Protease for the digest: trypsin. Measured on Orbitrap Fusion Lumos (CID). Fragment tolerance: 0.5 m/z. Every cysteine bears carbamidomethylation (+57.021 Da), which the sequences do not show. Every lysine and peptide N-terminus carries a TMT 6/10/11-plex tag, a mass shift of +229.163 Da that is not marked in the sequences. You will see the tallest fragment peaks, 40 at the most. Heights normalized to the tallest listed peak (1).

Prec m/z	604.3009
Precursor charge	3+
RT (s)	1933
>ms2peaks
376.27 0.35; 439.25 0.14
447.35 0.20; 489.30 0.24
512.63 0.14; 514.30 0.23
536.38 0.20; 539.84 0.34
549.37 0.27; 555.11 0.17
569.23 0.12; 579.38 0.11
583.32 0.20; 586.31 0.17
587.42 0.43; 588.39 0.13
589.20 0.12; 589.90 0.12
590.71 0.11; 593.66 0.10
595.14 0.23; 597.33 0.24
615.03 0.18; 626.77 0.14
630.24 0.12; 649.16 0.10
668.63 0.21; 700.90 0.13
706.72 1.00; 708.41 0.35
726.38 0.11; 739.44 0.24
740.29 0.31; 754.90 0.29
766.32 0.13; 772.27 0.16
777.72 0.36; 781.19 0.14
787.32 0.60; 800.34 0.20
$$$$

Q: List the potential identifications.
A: FHPEHFLDAQGHF, 0.99

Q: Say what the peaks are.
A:
787.32 → y7
740.29 → b4
754.90 → b11²⁺
514.30 → b2
536.38 → y9²⁺
583.32 → a3
512.63 → b6²⁺
626.77 → b8²⁺
439.25 → b5²⁺
569.23 → b7²⁺
726.38 → b10²⁺

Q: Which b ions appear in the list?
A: b2, b4, b5, b6, b7, b8, b10 and b11.

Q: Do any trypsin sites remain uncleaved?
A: Zero.

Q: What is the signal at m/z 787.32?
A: Ion: y7. m/z: 787.32. Corresponds to the last 7 residues (LDAQGHF), charge 1+.

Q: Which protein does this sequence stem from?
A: Cytochrome P450 2D11 (Cyp2d11, P24457), residues 418 to 430 (not unique: other genes encoding it, 4).